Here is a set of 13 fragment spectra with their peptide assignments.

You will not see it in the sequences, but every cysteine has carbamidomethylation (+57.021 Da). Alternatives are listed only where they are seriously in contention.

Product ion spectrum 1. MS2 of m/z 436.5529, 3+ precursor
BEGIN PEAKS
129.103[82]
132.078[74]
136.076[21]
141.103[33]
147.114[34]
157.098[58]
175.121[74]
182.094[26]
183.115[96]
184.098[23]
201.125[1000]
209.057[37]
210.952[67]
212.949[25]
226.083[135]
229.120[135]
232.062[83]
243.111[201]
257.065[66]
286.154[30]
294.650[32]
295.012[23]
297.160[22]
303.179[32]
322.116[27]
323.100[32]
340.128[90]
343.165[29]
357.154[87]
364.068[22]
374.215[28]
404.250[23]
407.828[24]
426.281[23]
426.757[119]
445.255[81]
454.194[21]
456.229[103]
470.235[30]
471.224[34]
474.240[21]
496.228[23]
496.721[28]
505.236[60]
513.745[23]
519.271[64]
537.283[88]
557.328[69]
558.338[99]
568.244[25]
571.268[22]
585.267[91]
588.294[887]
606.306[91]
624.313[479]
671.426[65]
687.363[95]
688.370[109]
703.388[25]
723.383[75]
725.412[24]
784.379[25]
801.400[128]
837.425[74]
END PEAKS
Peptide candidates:
* DLNQNVSSFQR, probability 99%
Neutral mass: 1306.637 Da
Fragment ions: 175.121 [y1], 201.125 [a2], 229.120 [b2], 243.111 [int. NQ], 286.154 [y2-NH3], 303.179 [y2], 343.165 [b3], 357.154 [int. NQN], 454.194 [b4-NH3], 470.235 [int. LNQN], 471.224 [b4], 474.240 [y8-H2O^2], 519.271 [y4-H2O], 537.283 [y4], 568.244 [b5-NH3], 585.267 [b5], 588.294 [y10-NH3^2], 606.306 [y5-H2O], 624.313 [y5], 723.383 [y6], 837.425 [y7]

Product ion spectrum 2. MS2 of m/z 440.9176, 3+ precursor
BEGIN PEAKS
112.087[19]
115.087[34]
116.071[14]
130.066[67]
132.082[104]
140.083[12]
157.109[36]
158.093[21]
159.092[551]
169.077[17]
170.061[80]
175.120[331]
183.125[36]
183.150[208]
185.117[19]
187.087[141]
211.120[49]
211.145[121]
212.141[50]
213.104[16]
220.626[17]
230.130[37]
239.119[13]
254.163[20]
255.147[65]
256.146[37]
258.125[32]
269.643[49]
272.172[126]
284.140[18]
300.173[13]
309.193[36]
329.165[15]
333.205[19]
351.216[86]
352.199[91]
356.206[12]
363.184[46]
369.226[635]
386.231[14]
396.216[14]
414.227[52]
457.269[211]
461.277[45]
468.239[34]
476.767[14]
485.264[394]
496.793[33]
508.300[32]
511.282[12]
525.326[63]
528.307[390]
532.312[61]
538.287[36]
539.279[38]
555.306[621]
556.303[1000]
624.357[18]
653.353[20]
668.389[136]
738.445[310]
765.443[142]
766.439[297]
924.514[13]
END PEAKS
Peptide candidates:
* RAWAAPLWPPR, probability 99%
Neutral mass: 1319.731 Da
Fragment ions: 112.087 [immonium R-NH3], 157.109 [y1-H2O], 158.093 [y1-NH3], 159.092 [immonium W], 175.120 [y1], 183.150 [int. PL-CO], 185.117 [y3^2], 211.120 [b2-NH3], 211.145 [int. PL], 230.130 [int. AW-CO], 254.163 [y2-H2O], 255.147 [y2-NH3], 256.146 [int. WP-CO], 258.125 [int. AW], 272.172 [y2], 284.140 [int. WP], 300.173 [int. LW], 329.165 [int. AWA], 351.216 [y3-H2O], 352.199 [y3-NH3], 369.226 [y3], 386.231 [a3], 396.216 [b3-H2O], 414.227 [b3], 457.269 [a4], 468.239 [b4-NH3], 476.767 [b8^2], 485.264 [b4], 528.307 [a5], 538.287 [b5-H2O], 539.279 [b5-NH3], 555.306 [y4], 556.303 [b5], 653.353 [b6], 668.389 [y5], 738.445 [a7], 765.443 [y6], 766.439 [b7]

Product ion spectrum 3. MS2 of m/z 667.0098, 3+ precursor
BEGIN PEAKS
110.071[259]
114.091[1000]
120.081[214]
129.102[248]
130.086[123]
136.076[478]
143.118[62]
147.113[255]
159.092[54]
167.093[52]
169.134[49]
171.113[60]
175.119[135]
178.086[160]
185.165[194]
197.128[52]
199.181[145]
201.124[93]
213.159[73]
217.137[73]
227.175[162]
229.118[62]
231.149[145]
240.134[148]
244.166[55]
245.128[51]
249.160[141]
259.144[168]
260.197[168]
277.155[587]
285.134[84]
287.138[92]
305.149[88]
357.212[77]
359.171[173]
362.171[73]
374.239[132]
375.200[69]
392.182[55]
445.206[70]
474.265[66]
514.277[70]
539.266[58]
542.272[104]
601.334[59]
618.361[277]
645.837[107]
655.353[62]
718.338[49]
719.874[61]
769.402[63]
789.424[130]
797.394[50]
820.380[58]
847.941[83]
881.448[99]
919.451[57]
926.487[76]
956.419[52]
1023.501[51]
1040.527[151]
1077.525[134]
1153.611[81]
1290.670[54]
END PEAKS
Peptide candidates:
* (ac)-VYGTVFHINHGNPFNLK, probability 99%
Neutral mass: 1998.008 Da
Fragment ions: 110.071 [immonium H], 114.091 [a1], 120.081 [immonium F], 129.102 [y1-H2O], 130.086 [y1-NH3], 136.076 [immonium Y], 147.113 [y1], 201.124 [int. TV], 245.128 [int. PF], 260.197 [y2], 277.155 [a2], 285.134 [int. FH], 287.138 [b2-H2O], 305.149 [b2], 357.212 [y3-NH3], 359.171 [int. NPF], 362.171 [b3], 374.239 [y3], 375.200 [int. FNL], 445.206 [b4-H2O], 601.334 [y5-NH3], 618.361 [y5], 645.837 [y11^2], 789.424 [y7], 847.941 [y15^2], 926.487 [y8], 1023.501 [y9-NH3], 1040.527 [y9], 1153.611 [y10], 1290.670 [y11]

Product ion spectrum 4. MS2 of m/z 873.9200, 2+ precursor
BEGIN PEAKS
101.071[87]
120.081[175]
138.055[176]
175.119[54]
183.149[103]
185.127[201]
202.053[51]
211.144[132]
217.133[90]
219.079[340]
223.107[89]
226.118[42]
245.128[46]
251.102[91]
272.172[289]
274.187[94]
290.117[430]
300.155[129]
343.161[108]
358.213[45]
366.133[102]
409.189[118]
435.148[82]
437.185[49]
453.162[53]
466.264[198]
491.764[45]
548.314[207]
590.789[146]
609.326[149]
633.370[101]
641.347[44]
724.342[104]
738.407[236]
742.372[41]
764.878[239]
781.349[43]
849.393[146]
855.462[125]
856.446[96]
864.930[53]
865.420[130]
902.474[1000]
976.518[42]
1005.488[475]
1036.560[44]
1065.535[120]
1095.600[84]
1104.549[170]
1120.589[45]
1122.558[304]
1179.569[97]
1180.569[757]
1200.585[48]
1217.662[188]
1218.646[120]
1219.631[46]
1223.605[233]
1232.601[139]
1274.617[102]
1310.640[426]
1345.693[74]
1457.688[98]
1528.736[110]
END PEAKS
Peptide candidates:
* AM(ox)AFSTGYPGDFTIPR, probability 90%
Neutral mass: 1745.825 Da
Fragment ions: 120.081 [immonium F], 175.119 [y1], 183.149 [int. IP-CO], 211.144 [int. IP], 219.079 [b2], 226.118 [b3-CH4SO], 272.172 [y2], 290.117 [b3], 409.189 [a4], 437.185 [b4], 633.370 [y5], 764.878 [y14^2], 781.349 [b8-CH4SO], 902.474 [y8], 1065.535 [y9], 1104.549 [y10-H2O], 1122.558 [y10], 1223.605 [y11], 1310.640 [y12], 1528.736 [y14]

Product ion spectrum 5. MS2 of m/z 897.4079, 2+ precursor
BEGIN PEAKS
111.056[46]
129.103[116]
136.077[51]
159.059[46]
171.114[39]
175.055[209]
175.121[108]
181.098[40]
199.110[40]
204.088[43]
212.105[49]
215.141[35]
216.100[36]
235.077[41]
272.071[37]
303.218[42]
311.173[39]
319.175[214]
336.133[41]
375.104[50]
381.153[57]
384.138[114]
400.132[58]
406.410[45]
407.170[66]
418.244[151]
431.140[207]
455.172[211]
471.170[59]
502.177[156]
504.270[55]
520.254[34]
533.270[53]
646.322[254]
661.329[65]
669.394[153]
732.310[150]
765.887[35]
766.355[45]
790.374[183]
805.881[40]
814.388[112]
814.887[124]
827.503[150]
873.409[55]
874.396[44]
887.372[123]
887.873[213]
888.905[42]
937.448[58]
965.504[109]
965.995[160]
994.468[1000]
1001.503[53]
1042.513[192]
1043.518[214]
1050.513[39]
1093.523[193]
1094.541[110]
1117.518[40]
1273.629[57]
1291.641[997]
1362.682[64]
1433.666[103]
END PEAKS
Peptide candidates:
* (ac)-M(ox)NQAPTVGFEQDVGSR, probability 90%
Neutral mass: 1792.801 Da
Fragment ions: 171.114 [int. PT-CO], 175.121 [y1], 181.098 [int. PT-H2O], 199.110 [int. PT], 319.175 [y3], 418.244 [y4], 533.270 [y5], 646.322 [y12^2], 661.329 [y6], 790.374 [y7], 888.905 [parent-NH3^2], 937.448 [y8], 994.468 [y9], 1093.523 [y10], 1273.629 [y12-H2O], 1291.641 [y12], 1362.682 [y13]

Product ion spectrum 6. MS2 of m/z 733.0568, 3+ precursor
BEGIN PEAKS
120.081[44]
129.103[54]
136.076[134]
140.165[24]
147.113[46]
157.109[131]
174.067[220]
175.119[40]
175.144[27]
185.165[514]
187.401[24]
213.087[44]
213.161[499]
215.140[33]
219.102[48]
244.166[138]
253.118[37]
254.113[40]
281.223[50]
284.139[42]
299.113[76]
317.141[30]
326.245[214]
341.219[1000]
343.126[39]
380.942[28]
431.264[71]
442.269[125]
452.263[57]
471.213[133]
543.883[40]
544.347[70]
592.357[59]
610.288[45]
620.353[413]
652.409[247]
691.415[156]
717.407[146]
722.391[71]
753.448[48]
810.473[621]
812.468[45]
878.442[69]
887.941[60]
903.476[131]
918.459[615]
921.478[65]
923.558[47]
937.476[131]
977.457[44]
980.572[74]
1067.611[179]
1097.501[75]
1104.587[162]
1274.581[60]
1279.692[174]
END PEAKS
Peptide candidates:
* (carb)-RPPTPAPWPSSGLGTPLTPPK, probability 90%
Neutral mass: 2196.149 Da
Fragment ions: 129.103 [y1-H2O], 147.113 [y1], 244.166 [y2], 341.219 [y3], 442.269 [y4], 652.409 [y6], 753.448 [y7], 810.473 [y8], 923.558 [y9], 980.572 [y10], 1067.611 [y11]

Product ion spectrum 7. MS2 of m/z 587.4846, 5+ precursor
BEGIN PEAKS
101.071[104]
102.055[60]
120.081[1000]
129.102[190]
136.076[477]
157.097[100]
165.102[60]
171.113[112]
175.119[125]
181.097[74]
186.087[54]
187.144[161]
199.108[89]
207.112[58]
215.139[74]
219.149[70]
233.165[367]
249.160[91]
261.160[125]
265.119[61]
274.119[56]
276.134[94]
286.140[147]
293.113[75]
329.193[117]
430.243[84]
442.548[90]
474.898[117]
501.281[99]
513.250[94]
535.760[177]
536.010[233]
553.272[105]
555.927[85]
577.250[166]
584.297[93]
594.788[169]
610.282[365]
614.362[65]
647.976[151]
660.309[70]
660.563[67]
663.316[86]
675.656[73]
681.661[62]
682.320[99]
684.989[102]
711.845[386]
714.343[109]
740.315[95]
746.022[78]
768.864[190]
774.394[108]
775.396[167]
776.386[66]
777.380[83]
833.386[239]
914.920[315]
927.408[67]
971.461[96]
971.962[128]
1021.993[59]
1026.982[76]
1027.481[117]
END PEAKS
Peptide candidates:
* IFQGSFGGPTLYENPHYQSPNMHRR, probability 90%
Neutral mass: 2932.387 Da
Fragment ions: 101.071 [immonium Q], 102.055 [immonium E], 120.081 [immonium F], 136.076 [immonium Y], 171.113 [int. PT-CO], 175.119 [y1], 181.097 [int. PT-H2O], 186.087 [int. QG], 187.144 [int. TL-CO], 199.108 [int. PT], 215.139 [int. TL], 233.165 [a2], 261.160 [b2], 265.119 [int. YE-CO], 276.134 [int. FQ], 293.113 [int. YE], 442.548 [y10^3], 474.898 [y11^3], 555.927 [y13^3], 594.788 [y9^2], 610.282 [y14^3], 647.976 [y15^3], 663.316 [y10^2], 681.661 [y16^3], 711.845 [y11^2], 768.864 [y12^2], 833.386 [y13^2], 914.920 [y14^2], 971.461 [y15^2], 971.962 [y15^2 iso1], 1021.993 [y16^2]

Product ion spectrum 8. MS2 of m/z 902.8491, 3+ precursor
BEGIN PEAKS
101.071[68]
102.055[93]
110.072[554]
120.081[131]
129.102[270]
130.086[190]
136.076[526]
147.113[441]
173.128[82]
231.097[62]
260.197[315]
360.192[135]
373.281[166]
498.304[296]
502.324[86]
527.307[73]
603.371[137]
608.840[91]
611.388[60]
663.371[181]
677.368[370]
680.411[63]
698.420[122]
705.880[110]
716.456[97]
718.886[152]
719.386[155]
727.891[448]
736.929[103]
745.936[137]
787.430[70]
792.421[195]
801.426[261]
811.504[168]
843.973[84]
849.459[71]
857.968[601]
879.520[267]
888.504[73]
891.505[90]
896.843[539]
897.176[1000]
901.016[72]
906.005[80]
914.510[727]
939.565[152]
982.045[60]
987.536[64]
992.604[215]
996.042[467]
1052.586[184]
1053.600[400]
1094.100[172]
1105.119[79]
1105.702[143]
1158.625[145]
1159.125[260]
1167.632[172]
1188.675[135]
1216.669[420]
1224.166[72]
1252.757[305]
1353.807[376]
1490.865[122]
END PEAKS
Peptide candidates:
* RLIDLSIQNYHTFLIYITELLK, probability 99%
Neutral mass: 2705.525 Da
Fragment ions: 101.071 [immonium Q], 102.055 [immonium E], 110.072 [immonium H], 120.081 [immonium F], 129.102 [y1-H2O], 130.086 [y1-NH3], 136.076 [immonium Y], 147.113 [y1], 231.097 [int. TE], 260.197 [y2], 373.281 [y3], 498.304 [b4], 502.324 [y4], 527.307 [b9^2], 603.371 [y5], 608.840 [b10^2], 611.388 [b5], 677.368 [b11^2], 680.411 [b6-H2O], 698.420 [b6], 716.456 [y6], 718.886 [b12-H2O^2], 719.386 [b12-NH3^2], 727.891 [b12^2], 736.929 [y12-H2O^2], 745.936 [y12^2], 792.421 [b13-H2O^2], 801.426 [b13^2], 811.504 [b7], 849.459 [b14-NH3^2], 857.968 [b14^2], 879.520 [y7], 896.843 [parent-H2O^3], 897.176 [parent-NH3^3], 906.005 [b15-NH3^2], 914.510 [b15^2], 939.565 [b8], 987.536 [b16-NH3^2], 992.604 [y8], 996.042 [b16^2], 1052.586 [b17^2], 1053.600 [b9], 1094.100 [b18-H2O^2], 1105.119 [y18^2], 1158.625 [b19-H2O^2], 1159.125 [b19-NH3^2], 1167.632 [b19^2], 1188.675 [a10], 1216.669 [b10], 1224.166 [b20^2], 1252.757 [y10], 1353.807 [y11], 1490.865 [y12]

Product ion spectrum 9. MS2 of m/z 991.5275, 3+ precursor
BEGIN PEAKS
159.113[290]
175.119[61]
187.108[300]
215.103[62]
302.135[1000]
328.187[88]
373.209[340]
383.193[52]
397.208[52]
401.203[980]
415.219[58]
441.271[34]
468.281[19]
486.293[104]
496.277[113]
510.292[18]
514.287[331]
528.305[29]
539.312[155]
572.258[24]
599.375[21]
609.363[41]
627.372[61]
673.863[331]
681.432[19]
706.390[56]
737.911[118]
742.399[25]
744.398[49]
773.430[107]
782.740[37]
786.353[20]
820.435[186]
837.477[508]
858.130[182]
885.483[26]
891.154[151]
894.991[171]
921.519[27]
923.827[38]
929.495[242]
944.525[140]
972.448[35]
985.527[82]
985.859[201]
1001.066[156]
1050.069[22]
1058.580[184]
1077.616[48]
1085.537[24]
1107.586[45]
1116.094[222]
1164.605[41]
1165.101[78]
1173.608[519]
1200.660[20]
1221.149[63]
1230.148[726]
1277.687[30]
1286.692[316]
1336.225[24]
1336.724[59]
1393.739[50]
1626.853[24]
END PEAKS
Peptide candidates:
* SVDVILDDDLVDKAKPGDRVQVVGTYR, probability 99%
Neutral mass: 2971.561 Da
Fragment ions: 159.113 [a2], 175.119 [y1], 187.108 [b2], 215.103 [int. VD], 302.135 [b3], 328.187 [int. DVI], 373.209 [a4], 383.193 [b4-H2O], 401.203 [b4], 441.271 [int. DVIL], 486.293 [a5], 496.277 [b5-H2O], 514.287 [b5], 539.312 [y9^2], 599.375 [a6], 609.363 [b6-H2O], 627.372 [b6], 673.863 [y12^2], 737.911 [y13^2], 742.399 [b7], 773.430 [y14^2], 837.477 [y15^2], 891.154 [y24^3], 894.991 [y16^2], 921.519 [y8], 929.495 [y25^3], 944.525 [y17^2], 972.448 [b9], 985.527 [parent-H2O^3], 985.859 [parent-NH3^3], 1001.066 [y18^2], 1050.069 [y19-NH3^2], 1058.580 [y19^2], 1077.616 [y9], 1085.537 [b10], 1107.586 [y20-NH3^2], 1116.094 [y20^2], 1164.605 [y21-H2O^2], 1165.101 [y21-NH3^2], 1173.608 [y21^2], 1221.149 [y22-H2O^2], 1230.148 [y22^2], 1277.687 [y23-H2O^2], 1286.692 [y23^2], 1336.225 [y24^2], 1336.724 [y24^2 iso1], 1393.739 [y25^2], 1626.853 [b15]

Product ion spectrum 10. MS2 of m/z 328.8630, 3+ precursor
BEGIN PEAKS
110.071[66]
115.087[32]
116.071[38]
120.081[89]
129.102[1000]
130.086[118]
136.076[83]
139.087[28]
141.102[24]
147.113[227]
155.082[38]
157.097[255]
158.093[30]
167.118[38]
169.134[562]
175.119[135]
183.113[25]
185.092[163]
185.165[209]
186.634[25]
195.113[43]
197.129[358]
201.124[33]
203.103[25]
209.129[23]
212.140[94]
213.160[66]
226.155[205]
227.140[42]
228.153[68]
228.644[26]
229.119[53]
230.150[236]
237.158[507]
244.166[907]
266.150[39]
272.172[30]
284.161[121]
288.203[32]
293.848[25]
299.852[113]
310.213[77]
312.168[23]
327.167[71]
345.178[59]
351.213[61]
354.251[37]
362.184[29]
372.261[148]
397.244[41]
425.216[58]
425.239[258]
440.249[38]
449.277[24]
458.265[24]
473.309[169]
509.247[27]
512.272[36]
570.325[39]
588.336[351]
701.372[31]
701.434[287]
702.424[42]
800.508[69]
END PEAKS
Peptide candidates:
* SPVLDTKPK, probability 99%
Neutral mass: 983.567 Da
Fragment ions: 129.102 [y1-H2O], 130.086 [y1-NH3], 147.113 [y1], 157.097 [a2], 169.134 [int. PV-CO], 185.092 [b2], 185.165 [int. VL-CO], 186.634 [y3^2], 197.129 [int. PV], 201.124 [int. LD-CO], 212.140 [int. TK-H2O], 213.160 [int. VL], 226.155 [y2-H2O], 227.140 [y2-NH3], 228.153 [y4-H2O^2], 228.644 [y4-NH3^2], 229.119 [int. LD], 230.150 [int. TK], 237.158 [y4^2], 244.166 [y2], 266.150 [b3-H2O], 284.161 [b3], 299.852 [y8^3], 310.213 [int. PVL], 327.167 [int. DTK-H2O], 345.178 [int. DTK], 351.213 [y6^2], 354.251 [y3-H2O], 372.261 [y3], 397.244 [b4], 425.239 [int. PVLD], 449.277 [y8^2], 458.265 [int. LDTK], 473.309 [y4], 512.272 [b5], 570.325 [y5-H2O], 588.336 [y5]

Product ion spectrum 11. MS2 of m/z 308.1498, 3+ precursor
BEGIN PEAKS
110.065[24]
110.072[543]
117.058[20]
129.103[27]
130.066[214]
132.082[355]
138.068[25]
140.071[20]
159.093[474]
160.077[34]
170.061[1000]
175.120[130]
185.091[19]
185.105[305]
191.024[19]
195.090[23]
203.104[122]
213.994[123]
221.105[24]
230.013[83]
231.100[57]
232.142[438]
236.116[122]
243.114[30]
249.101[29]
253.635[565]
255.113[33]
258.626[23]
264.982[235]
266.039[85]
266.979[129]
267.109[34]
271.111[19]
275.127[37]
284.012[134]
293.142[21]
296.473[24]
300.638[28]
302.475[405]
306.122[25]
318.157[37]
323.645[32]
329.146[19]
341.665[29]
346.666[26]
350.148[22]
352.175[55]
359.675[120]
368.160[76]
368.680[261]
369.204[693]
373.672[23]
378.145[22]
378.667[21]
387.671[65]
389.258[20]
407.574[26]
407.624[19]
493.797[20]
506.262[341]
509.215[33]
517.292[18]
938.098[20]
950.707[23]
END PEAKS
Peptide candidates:
* WTEHHGR, probability 99%
Neutral mass: 921.428 Da
Fragment ions: 110.072 [immonium H], 159.093 [immonium W], 175.120 [y1], 185.105 [y3^2], 195.090 [int. HG], 203.104 [int. TE-CO], 231.100 [int. TE], 232.142 [y2], 249.101 [int. EH-H2O], 253.635 [y4^2], 267.109 [int. EH], 275.127 [int. HH], 302.475 [parent-NH3^3], 318.157 [y5^2], 350.148 [int. TEH-H2O], 352.175 [y3-NH3], 359.675 [y6-H2O^2], 368.160 [int. TEH], 368.680 [y6^2], 369.204 [y3], 506.262 [y4]

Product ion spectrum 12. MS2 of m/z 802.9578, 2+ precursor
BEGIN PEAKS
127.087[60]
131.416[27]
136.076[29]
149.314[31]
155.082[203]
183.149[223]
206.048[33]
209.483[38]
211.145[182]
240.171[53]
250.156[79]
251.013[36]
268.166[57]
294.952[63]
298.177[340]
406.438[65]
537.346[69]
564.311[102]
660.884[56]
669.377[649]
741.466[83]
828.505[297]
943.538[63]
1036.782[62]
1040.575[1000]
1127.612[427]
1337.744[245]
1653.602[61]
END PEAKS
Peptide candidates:
* GPLPLSPDSPATLLAR, probability 90%
Neutral mass: 1603.901 Da
Fragment ions: 127.087 [a2], 155.082 [b2], 183.149 [int. PL-CO], 211.145 [int. PL], 240.171 [a3], 250.156 [b3-H2O], 268.166 [b3], 298.177 [int. PLS], 564.311 [y11^2], 669.377 [y13^2], 741.466 [y7], 828.505 [y8], 943.538 [y9], 1040.575 [y10], 1127.612 [y11], 1337.744 [y13]

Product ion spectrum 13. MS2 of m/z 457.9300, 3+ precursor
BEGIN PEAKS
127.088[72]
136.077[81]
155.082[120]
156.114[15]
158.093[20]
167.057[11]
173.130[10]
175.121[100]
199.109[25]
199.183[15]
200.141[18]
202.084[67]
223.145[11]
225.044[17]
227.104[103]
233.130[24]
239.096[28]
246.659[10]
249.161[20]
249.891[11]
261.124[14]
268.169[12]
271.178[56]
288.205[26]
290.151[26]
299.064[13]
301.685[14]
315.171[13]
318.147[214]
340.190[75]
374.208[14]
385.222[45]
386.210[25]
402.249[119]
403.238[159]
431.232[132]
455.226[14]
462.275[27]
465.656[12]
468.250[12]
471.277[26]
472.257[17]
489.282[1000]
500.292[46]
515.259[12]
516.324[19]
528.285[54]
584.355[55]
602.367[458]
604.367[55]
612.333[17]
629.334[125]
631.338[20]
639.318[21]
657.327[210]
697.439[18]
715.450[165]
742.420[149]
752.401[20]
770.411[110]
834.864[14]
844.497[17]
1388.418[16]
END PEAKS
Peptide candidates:
* GPYLPELLSNIR, probability 99%
Neutral mass: 1370.768 Da
Fragment ions: 127.088 [a2], 136.077 [immonium Y], 155.082 [b2], 158.093 [y1-NH3], 175.121 [y1], 199.109 [int. PE-CO], 202.084 [int. SN], 227.104 [int. PE], 233.130 [int. PY-CO], 261.124 [int. PY], 271.178 [y2-NH3], 288.205 [y2], 290.151 [a3], 301.685 [y5^2], 315.171 [int. LSN], 318.147 [b3], 340.190 [int. LPE], 374.208 [int. PYL], 385.222 [y3-NH3], 402.249 [y3], 403.238 [a4], 431.232 [b4], 462.275 [y8-H2O^2], 471.277 [y8^2], 472.257 [y4-NH3], 489.282 [y4], 500.292 [a5], 528.285 [b5], 584.355 [y5-H2O], 602.367 [y5], 629.334 [a6], 639.318 [b6-H2O], 657.327 [b6], 697.439 [y6-H2O], 715.450 [y6], 742.420 [a7], 752.401 [b7-H2O], 770.411 [b7], 844.497 [y7]

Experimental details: Origin (species): Homo sapiens. Enzyme used for proteolysis: trypsin. For these spectra the fragmentation method was HCD.